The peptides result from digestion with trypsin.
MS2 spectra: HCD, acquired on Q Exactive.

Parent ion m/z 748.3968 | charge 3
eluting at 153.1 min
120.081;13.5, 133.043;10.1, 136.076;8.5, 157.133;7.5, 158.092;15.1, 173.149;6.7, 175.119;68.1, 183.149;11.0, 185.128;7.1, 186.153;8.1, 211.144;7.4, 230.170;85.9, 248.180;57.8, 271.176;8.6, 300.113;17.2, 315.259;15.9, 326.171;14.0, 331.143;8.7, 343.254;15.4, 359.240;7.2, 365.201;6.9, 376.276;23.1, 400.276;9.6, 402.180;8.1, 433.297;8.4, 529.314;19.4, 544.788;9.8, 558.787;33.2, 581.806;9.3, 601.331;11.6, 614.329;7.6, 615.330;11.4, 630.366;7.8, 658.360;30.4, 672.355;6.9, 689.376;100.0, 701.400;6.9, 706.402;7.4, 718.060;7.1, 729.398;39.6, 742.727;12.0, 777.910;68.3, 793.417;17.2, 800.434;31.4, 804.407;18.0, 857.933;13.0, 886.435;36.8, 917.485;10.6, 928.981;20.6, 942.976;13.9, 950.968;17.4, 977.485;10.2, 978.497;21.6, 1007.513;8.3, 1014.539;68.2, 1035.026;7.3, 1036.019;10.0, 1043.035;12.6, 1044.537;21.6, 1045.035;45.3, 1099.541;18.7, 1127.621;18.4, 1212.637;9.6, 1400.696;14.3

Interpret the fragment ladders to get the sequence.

A precursor at m/z 748.3968 with charge 3+ means a neutral mass of 2242.169 Da.

From a start of water plus a proton (19.018), the y ions read from the C-terminal end:
y1 175.119: +156.101 = R
y3 359.240: +184.121 = tentatively A + L/I, order unknown
y(n) 689.376: +330.136 = a gap (residues unknown)
y(n) 804.407: +115.031 = D
y(n) 917.485: +113.078 = L/I
y(n) 1014.539: +97.054 = P
y(n) 1127.621: +113.082 = L/I
From the final y ion to the full peptide (MH+): 1115.55 = a gap (residues unknown)

b series, read from the N-terminus, beginning at a proton (1.007):
b1 343.254: +342.247 = L/I with the terminal +229.16
b2 400.276: +57.022 = G
b3 529.314: +129.038 = E
b4 658.360: +129.046 = E
b5 729.398: +71.038 = A
b6 800.434: +71.036 = A

From b 800.434, y 1127.621 and the neutral mass: 316.13 = tentatively C(+57.02) + R, order unknown

Putting the steps together: [TMT6plex]-LGEEAA(316.13 Da)LPLD(330.136 Da)(184.121 Da)R. This is not a full sequence. Each L may be isoleucine.

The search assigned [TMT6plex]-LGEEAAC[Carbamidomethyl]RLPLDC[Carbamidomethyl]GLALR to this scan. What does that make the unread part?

- C[Carbamidomethyl]R: calculated 316.132, observed 316.13
- C[Carbamidomethyl]GL: calculated 330.136, observed 330.136
- AL: calculated 184.121, observed 184.121
The peptide's calculated mass is 2242.176 Da.

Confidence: 99%
Fragment matches: 133.04 [imm(C(cam))]; 157.13 [int LA-CO]; 158.09 [y1-NH3+]; 175.12 [y1+]; 183.15 [int LP-CO]; 185.13 [int LA]; 211.14 [int LP]; 230.17 [intact tag]; 271.18 [y2-NH3+]; 315.26 [a1+]; 326.17 [int PLD]; 331.14 [int C[Carbamidomethyl]GL]; 343.25 [b1+]; 359.24 [y3+]; 400.28 [b2+]; 402.18 [int C[Carbamidomethyl]GLA]; 529.31 [b3+]; 558.79 [b8++]; 615.33 [b9++]; 630.37 [a4+]; 658.36 [b4+]; 672.36 [y6-NH3+]; 689.38 [y6+]; 701.40 [a5+]; 729.40 [b5+]; 742.73 [precursor-NH3+++]; 777.91 [b12++]; 793.42 [y14++]; 800.43 [b6+]; 804.41 [y7+]; 857.93 [b13++]; 886.44 [b14++]; 917.49 [y8+]; 942.98 [b15++]; 950.97 [y17++]; 978.50 [b16++]; 1014.54 [y9+]; 1099.54 [b8-NH3+]; 1127.62 [y10+]